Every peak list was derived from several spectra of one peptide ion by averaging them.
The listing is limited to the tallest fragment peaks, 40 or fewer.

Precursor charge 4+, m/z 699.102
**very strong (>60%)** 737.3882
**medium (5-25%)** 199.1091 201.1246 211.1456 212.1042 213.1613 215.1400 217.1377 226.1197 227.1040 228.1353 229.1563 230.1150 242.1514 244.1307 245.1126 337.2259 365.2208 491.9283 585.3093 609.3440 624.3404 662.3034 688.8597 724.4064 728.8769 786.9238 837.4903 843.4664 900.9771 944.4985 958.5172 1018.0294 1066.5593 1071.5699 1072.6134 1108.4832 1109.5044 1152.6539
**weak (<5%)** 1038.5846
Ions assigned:
737.3882,y12^2
944.4985,y16^2
786.9238,y13^2
242.1514,b2
843.4664,y14^2
491.9283,y12^3
624.3404,y10^2
227.1040,internal-PE
1066.5593,y18^2
662.3034,b6
728.8769,y12-NH3^2
900.9771,y15^2
1108.4832,b10
688.8597,y11^2
1109.5044,b10+i
1018.0294,y17^2
213.1613,internal-LV
199.1091,internal-PE-CO
Leading candidate: LQSMMAPFSDLVPEVFRSPVSHYR (confidence 90%)
PTMs: none; Calculated monoisotopic mass: 2792.3778 Da; Cleavages seen: 10 of 23; Protein's organism: Escherichia coli; Residues whose order the peaks leave open: L1-Q2, S3-A6, V15-R24

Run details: Sample organism: Escherichia coli. Method used for fragmentation: HCD.